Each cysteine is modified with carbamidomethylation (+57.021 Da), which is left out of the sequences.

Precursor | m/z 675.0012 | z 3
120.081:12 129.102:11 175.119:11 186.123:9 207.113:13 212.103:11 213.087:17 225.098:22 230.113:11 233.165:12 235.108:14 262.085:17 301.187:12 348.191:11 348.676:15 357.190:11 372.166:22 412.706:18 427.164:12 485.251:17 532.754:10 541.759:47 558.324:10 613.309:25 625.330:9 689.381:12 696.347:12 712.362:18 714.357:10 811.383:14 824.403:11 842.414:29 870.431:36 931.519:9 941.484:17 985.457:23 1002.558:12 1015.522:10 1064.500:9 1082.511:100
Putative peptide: SHFIQTQVPDGTSSTVYR
Reliability: 99%
Other contenders: n/a
Modified residues: none
Elemental formula: C88H135N25O30
Monoisotopic mass: 2021.9807 Da
Error: +0.5 ppm
Matched intensity: 73%
Backbone bonds with an ion: 12 of 17
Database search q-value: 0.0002
Residues the ladder does not order: S1-H2, G11-T12, S14-Y17
Ion assignments:
imm. F	120.081
y_1	175.119
QT-H2O internal	212.103
PD internal	213.087
b_2	225.098
QT internal	230.113
b_6-H2O++	348.676
b_3	372.166
b_7-H2O++	412.706
b_4	485.251
y_10-H2O++	532.754
y_10++	541.759
b_5	613.309
y_5	625.330
b_6-H2O	696.347
y_6	712.362
b_6	714.357
b_7-H2O	824.403
b_7	842.414
y_8	870.431
b_8	941.484
y_9	985.457
y_10-H2O	1064.500
y_10	1082.511

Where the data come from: The sample analysed here came from Phaffia rhodozyma. Digestion of the proteins employed trypsin. MS2 spectra: HCD, acquired on Q Exactive HF-X.